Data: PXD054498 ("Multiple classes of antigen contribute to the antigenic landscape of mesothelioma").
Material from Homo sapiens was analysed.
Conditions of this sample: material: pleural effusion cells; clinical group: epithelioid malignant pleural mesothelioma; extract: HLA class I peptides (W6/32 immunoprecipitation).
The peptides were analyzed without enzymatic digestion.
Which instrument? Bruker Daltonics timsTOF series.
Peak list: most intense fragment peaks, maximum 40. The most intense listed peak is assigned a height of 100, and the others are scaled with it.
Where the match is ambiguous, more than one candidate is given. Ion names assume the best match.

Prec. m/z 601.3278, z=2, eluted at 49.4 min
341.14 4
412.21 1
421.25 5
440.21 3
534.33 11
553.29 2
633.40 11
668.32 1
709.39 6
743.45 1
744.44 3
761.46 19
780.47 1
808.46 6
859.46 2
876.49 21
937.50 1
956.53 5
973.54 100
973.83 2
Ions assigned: 421.25 is y3 +RVF | 534.33 is y4 +L | 633.40 is y5 +V | 761.46 is y6 +Q | 876.49 is y7 +D | 973.54 is y8 +P | 668.32 is b6 | 937.50 is b8 +LR | 744.44 is y6-NH3 | 859.46 is y7-NH3 | 341.14 is int(PDQ) | 440.21 is int(PDQV) | 553.29 is int(PDQVL) | 709.39 is int(PDQVLR)
What it could be:
1. DLPDQVLRVF 0.50
2. DIPDQVIRVF 0.50
The sequence fits with Ile and with Leu.
Neutral mass: 1200.641 Da